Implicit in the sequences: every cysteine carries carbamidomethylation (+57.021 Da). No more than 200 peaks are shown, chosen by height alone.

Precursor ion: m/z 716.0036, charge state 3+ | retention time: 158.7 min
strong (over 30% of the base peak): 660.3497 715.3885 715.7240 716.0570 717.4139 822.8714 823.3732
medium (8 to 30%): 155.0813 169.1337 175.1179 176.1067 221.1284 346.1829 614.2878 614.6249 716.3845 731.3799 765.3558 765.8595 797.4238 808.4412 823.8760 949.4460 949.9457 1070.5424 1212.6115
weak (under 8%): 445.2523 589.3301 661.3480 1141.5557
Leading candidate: FTGPVDGMEAASWHASEVVR
Estimated probability: 0.90
Modifications: none; Formula: C94H140N26O30S; Cleavages seen: 9 of 19; Neutral mass: 2144.989 Da; Order not shown by the fragments: F1-T2, G3-D6, G7-E9, S12-W13, H14-A15, E17-V19
Labelled peaks: 155.08: internal GP; 175.12: y1; 221.13: a2; 589.33: y5; 765.36: y14++; 765.86: y14++ M+1; 797.42: y7; 822.87: b16++; 823.37: b16++ M+1; 823.88: b16++ M+2; 949.45: y18++; 949.95: y18++ M+1; 1070.54: y9; 1141.56: y10; 1212.61: y11

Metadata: Source species: Pseudomonas putida KT2440. The peptides come from proteins digested with trypsin. Instrument: LTQ Orbitrap XL.